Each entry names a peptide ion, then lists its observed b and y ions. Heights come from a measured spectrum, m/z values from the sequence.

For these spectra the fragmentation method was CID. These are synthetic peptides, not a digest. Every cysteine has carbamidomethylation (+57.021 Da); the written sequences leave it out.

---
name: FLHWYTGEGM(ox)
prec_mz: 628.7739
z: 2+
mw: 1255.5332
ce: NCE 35
msms:
  223.075: 406  # y2
  261.160: 20  # b2
  352.117: 50  # y3
  374.184: 96  # b5(2+)
  398.219: 227  # b3
  409.139: 344  # y4
  453.219: 3  # b7(2+)
  498.698: 28  # y8(2+)
  510.186: 619  # y5
  517.740: 13  # b8(2+)
  546.251: 97  # b9(2+)
  555.240: 32  # y9(2+)
  584.298: 213  # b4
  673.250: 169  # y6
  747.361: 700  # b5
  848.409: 613  # b6
  859.329: 182  # y7
  905.430: 198  # b7
  996.388: 75  # y8
  1034.473: 999  # b8
  1091.495: 461  # b9
  1109.472: 20  # y9

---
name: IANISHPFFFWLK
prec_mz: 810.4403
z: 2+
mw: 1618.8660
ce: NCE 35
msms:
  260.197: 35  # y2
  299.171: 91  # b3
  318.677: 1  # b6(2+)
  367.203: 16  # b7(2+)
  412.255: 28  # b4
  440.737: 5  # b8(2+)
  444.244: 2  # y6(2+)
  446.276: 70  # y3
  492.771: 4  # y7(2+)
  499.287: 37  # b5
  514.272: 3  # b9(2+)
  561.300: 35  # y8(2+)
  593.345: 87  # y4
  604.816: 46  # y9(2+)
  636.346: 255  # b6
  661.358: 57  # y10(2+)
  680.846: 67  # b11(2+)
  718.380: 317  # y11(2+)
  733.399: 12  # b7
  737.388: 35  # b12(2+)
  740.413: 57  # y5
  753.898: 182  # y12(2+)
  880.468: 32  # b8
  887.481: 54  # y6
  984.534: 999  # y7
  1027.536: 95  # b9
  1121.593: 368  # y8
  1174.604: 169  # b10
  1208.625: 559  # y9
  1321.709: 47  # y10
  1360.684: 177  # b11
  1435.752: 25  # y11
  1473.768: 156  # b12
  1506.789: 2  # y12

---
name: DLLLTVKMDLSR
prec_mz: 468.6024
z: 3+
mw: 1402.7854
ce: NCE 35
msms:
  175.119: 14  # y1
  188.121: 7  # y3(2+)
  229.118: 249  # b2
  262.151: 13  # y2
  311.155: 22  # y5(2+)
  342.202: 160  # b3
  375.202: 71  # y6(2+)
  375.235: 71  # y3
  392.252: 100  # b7(2+)
  424.737: 163  # y7(2+)
  455.286: 122  # b4
  475.260: 302  # y8(2+)
  490.262: 38  # y4
  515.286: 30  # b9(2+)
  531.802: 545  # y9(2+)
  556.334: 32  # b5
  571.828: 30  # b10(2+)
  588.344: 999  # y10(2+)
  615.344: 16  # b11(2+)
  621.302: 82  # y5
  655.403: 12  # b6
  749.397: 18  # y6
  783.497: 8  # b7
  848.466: 3  # y7
  914.538: 2  # b8
  949.514: 1  # y8

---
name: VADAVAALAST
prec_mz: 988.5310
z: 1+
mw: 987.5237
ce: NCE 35
msms:
  286.140: 1  # b3
  357.177: 9  # b4
  456.245: 12  # b5
  462.256: 8  # y5
  527.282: 42  # b6
  533.293: 53  # y6
  598.320: 130  # b7
  632.361: 13  # y7
  703.398: 4  # y8
  711.404: 473  # b8
  782.441: 999  # b9
  818.425: 10  # y9
  869.473: 715  # b10
  889.463: 4  # y10

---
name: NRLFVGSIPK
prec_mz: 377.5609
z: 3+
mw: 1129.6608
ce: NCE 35
msms:
  136.079: 9  # b2(2+)
  147.113: 43  # y1
  179.128: 7  # y3(2+)
  192.621: 11  # b3(2+)
  222.644: 13  # y4(2+)
  244.166: 84  # y2
  251.155: 211  # y5(2+)
  266.156: 186  # b4(2+)
  271.151: 25  # b2
  300.689: 220  # y6(2+)
  315.690: 696  # b5(2+)
  344.200: 121  # b6(2+)
  357.250: 77  # y3
  374.224: 1  # y7(2+)
  384.235: 104  # b3
  387.716: 42  # b7(2+)
  430.766: 34  # y8(2+)
  444.259: 155  # b8(2+)
  444.282: 155  # y4
  492.785: 42  # b9(2+)
  501.303: 999  # y5
  508.816: 74  # y9(2+)
  531.304: 491  # b4
  600.372: 136  # y6
  630.372: 144  # b5
  687.394: 10  # b6
  747.440: 4  # y7
  774.426: 4  # b7
  860.524: 1  # y8
  887.510: 2  # b8

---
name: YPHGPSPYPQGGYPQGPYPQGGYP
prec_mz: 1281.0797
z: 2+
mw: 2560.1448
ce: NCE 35
msms:
  393.177: 2  # y4
  398.182: 5  # b3
  455.204: 2  # b4
  521.235: 4  # y5
  552.257: 6  # b5
  618.288: 101  # y6
  639.289: 17  # b6
  736.341: 2  # b7
  749.841: 2  # b14(2+)
  781.352: 7  # y7
  878.404: 26  # y8
  899.405: 104  # b8
  935.426: 98  # y9
  972.439: 26  # b18(2+)
  996.457: 10  # b9
  1063.484: 15  # y10
  1084.995: 150  # b20(2+)
  1113.506: 75  # b21(2+)
  1124.516: 56  # b10
  1142.016: 123  # b22(2+)
  1151.022: 4  # y22(2+)
  1160.537: 394  # y11
  1181.537: 21  # b11
  1199.548: 13  # y23(2+)
  1223.548: 999  # b23(2+)
  1238.559: 41  # b12
  1323.600: 21  # y12
  1380.622: 9  # y13
  1401.622: 387  # b13
  1437.643: 27  # y14
  1498.675: 15  # b14
  1565.702: 4  # y15
  1626.734: 141  # b15
  1662.755: 93  # y16
  1683.755: 85  # b16
  1780.808: 10  # b17
  1825.818: 2  # y17
  1922.871: 16  # y18
  1943.871: 148  # b18

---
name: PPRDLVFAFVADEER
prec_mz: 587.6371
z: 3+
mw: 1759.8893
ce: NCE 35
msms:
  175.119: 15  # y1
  176.111: 1  # b3(2+)
  195.113: 1  # b2
  217.106: 2  # y3(2+)
  233.624: 7  # b4(2+)
  290.166: 11  # b5(2+)
  304.162: 60  # y2
  310.138: 3  # y5(2+)
  339.700: 57  # b6(2+)
  351.214: 31  # b3
  359.672: 54  # y6(2+)
  413.235: 154  # b7(2+)
  433.204: 172  # y3
  433.206: 172  # y7(2+)
  448.753: 319  # b8(2+)
  466.241: 21  # b4
  468.725: 25  # y8(2+)
  522.287: 909  # b9(2+)
  542.259: 79  # y9(2+)
  548.231: 369  # y4
  571.821: 519  # b10(2+)
  579.325: 47  # b5
  607.340: 163  # b11(2+)
  619.268: 999  # y5
  648.335: 2  # y11(2+)
  664.854: 114  # b12(2+)
  678.393: 149  # b6
  718.337: 433  # y6
  729.375: 95  # b13(2+)
  783.899: 7  # y13(2+)
  793.896: 42  # b14(2+)
  825.462: 102  # b7
  832.426: 29  # y14(2+)
  865.405: 260  # y7
  896.499: 206  # b8
  936.442: 72  # y8
  1043.567: 106  # b9
  1083.510: 22  # y9
  1142.636: 3  # b10
  1182.579: 1  # y10
  1295.663: 1  # y11
  1328.700: 1  # b12

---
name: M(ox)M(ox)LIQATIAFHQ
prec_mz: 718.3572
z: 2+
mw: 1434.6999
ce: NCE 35
msms:
  284.135: 217  # y2
  295.078: 390  # b2
  394.208: 7  # y7(2+)
  408.162: 586  # b3
  431.204: 224  # y3
  458.238: 45  # y8(2+)
  502.241: 760  # y4
  521.246: 636  # b4
  571.322: 49  # y10(2+)
  615.325: 301  # y5
  645.323: 332  # b11(2+)
  649.305: 207  # b5
  720.342: 4  # b6
  787.410: 600  # y7
  821.390: 97  # b7
  915.468: 999  # y8
  934.474: 219  # b8
  1005.511: 88  # b9
  1028.552: 656  # y9
  1141.636: 413  # y10
  1152.579: 87  # b10
  1288.672: 40  # y11
  1289.638: 39  # b11

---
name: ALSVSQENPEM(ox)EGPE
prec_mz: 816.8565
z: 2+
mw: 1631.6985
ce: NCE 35
msms:
  245.113: 128  # y2
  272.160: 78  # b3
  302.135: 145  # y3
  371.229: 71  # b4
  431.177: 124  # y4
  458.261: 149  # b5
  578.213: 188  # y5
  586.320: 97  # b6
  707.255: 62  # y6
  715.362: 442  # b7
  804.308: 999  # y7
  829.405: 619  # b8
  918.351: 758  # y8
  926.458: 55  # b9
  1047.394: 250  # y9
  1055.500: 199  # b10
  1175.452: 277  # y10
  1202.536: 181  # b11
  1262.484: 493  # y11
  1331.578: 345  # b12
  1361.553: 91  # y12
  1388.600: 532  # b13
  1448.585: 2  # y13
  1485.653: 24  # b14

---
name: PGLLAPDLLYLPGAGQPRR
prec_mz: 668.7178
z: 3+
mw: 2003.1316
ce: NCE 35
msms:
  268.166: 82  # b3
  307.180: 2  # y5(2+)
  331.220: 1  # y2
  371.209: 3  # y7(2+)
  381.250: 57  # b4
  419.736: 13  # y8(2+)
  428.273: 3  # y3
  452.287: 113  # b5
  476.278: 5  # y9(2+)
  549.340: 5  # b6
  556.331: 6  # y4
  557.809: 16  # y10(2+)
  613.353: 5  # y5
  614.352: 21  # y11(2+)
  664.366: 1  # b7
  684.390: 6  # y6
  728.407: 18  # y13(2+)
  741.411: 3  # y7
  776.933: 999  # y14(2+)
  777.451: 999  # b8
  812.452: 542  # y15(2+)
  838.464: 14  # y8
  868.994: 361  # y16(2+)
  890.535: 5  # b9
  915.517: 7  # b18(2+)
  951.548: 2  # y9
  954.047: 145  # y18(2+)
  1053.598: 3  # b10
  1114.612: 1  # y10
  1166.682: 2  # b11
  1320.756: 1  # b13

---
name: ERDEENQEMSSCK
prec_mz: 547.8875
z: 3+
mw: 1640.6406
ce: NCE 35
msms:
  201.093: 11  # b3(2+)
  241.107: 17  # y4(2+)
  286.151: 20  # b2
  306.628: 136  # y5(2+)
  307.143: 136  # y2
  330.135: 11  # b5(2+)
  371.149: 27  # y6(2+)
  387.157: 93  # b6(2+)
  394.175: 187  # y3
  401.178: 31  # b3
  435.178: 98  # y7(2+)
  451.186: 349  # b7(2+)
  481.208: 620  # y4
  492.200: 87  # y8(2+)
  515.707: 999  # b8(2+)
  530.221: 414  # b4
  556.721: 12  # y9(2+)
  581.227: 316  # b9(2+)
  612.248: 724  # y5
  621.242: 8  # y10(2+)
  624.743: 157  # b10(2+)
  659.263: 131  # b5
  668.260: 20  # b11(2+)
  741.291: 373  # y6
  748.275: 61  # b12(2+)
  773.306: 104  # b6
  869.349: 35  # y7
  901.365: 54  # b7
  983.392: 2  # y8
  1030.407: 47  # b8
  1112.435: 1  # y9
  1161.448: 4  # b9
  1335.512: 2  # b11

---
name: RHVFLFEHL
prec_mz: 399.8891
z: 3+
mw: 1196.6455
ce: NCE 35
msms:
  132.102: 30  # y1
  135.084: 1  # y2(2+)
  147.587: 34  # b2(2+)
  197.121: 137  # b3(2+)
  199.605: 3  # y3(2+)
  269.161: 163  # y2
  270.656: 573  # b4(2+)
  273.140: 127  # y4(2+)
  294.167: 518  # b2
  327.198: 261  # b5(2+)
  329.682: 172  # y5(2+)
  393.236: 163  # b3
  398.203: 1  # y3
  400.732: 14  # b6(2+)
  403.216: 72  # y6(2+)
  452.750: 76  # y7(2+)
  465.253: 259  # b7(2+)
  521.279: 19  # y8(2+)
  533.783: 252  # b8(2+)
  540.304: 623  # b4
  545.272: 999  # y4
  653.388: 145  # b5
  658.356: 872  # y5
  800.457: 20  # b6
  805.424: 171  # y6
  904.493: 8  # y7
  929.499: 35  # b7

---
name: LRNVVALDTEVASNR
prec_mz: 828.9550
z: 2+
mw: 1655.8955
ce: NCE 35
msms:
  270.192: 26  # b2
  289.162: 7  # y2
  376.194: 17  # y3
  383.750: 6  # b7(2+)
  384.235: 31  # b3
  441.264: 9  # b8(2+)
  446.212: 1  # y8(2+)
  447.231: 36  # y4
  483.304: 28  # b4
  491.788: 5  # b9(2+)
  538.273: 6  # y10(2+)
  546.299: 217  # y5
  556.309: 8  # b10(2+)
  582.372: 49  # b5
  605.843: 10  # b11(2+)
  637.341: 10  # y12(2+)
  641.362: 4  # b12(2+)
  653.409: 55  # b6
  675.342: 29  # y6
  694.362: 2  # y13(2+)
  741.899: 8  # b14(2+)
  766.493: 97  # b7
  772.413: 38  # y14(2+)
  776.390: 999  # y7
  881.520: 925  # b8
  891.417: 122  # y8
  982.568: 27  # b9
  1004.501: 121  # y9
  1075.538: 264  # y10
  1111.611: 238  # b10
  1174.606: 175  # y11
  1210.679: 123  # b11
  1273.675: 70  # y12
  1281.716: 62  # b12
  1368.748: 22  # b13
  1387.718: 150  # y13
  1482.791: 68  # b14

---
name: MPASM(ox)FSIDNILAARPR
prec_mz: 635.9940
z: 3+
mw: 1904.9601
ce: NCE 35
msms:
  229.101: 20  # b2
  250.159: 14  # y4(2+)
  272.172: 19  # y2
  285.677: 9  # y5(2+)
  300.138: 68  # b3
  342.219: 23  # y6(2+)
  387.170: 16  # b4
  428.273: 36  # y3
  455.783: 167  # y8(2+)
  499.310: 40  # y4
  534.205: 39  # b5
  569.838: 77  # y10(2+)
  570.347: 74  # y5
  613.354: 298  # y11(2+)
  681.273: 39  # b6
  683.431: 77  # y6
  686.888: 354  # y12(2+)
  760.406: 221  # y13(2+)
  768.305: 38  # b7
  796.515: 44  # y7
  803.922: 499  # y14(2+)
  817.905: 43  # b15(2+)
  839.441: 722  # y15(2+)
  866.431: 57  # b16(2+)
  881.390: 36  # b8
  887.967: 999  # y16(2+)
  910.558: 53  # y8
  996.417: 31  # b9
  1025.585: 5  # y9
  1110.459: 11  # b10
  1138.669: 2  # y10
  1223.543: 8  # b11
  1225.701: 3  # y11
  1336.628: 2  # b12
  1407.665: 5  # b13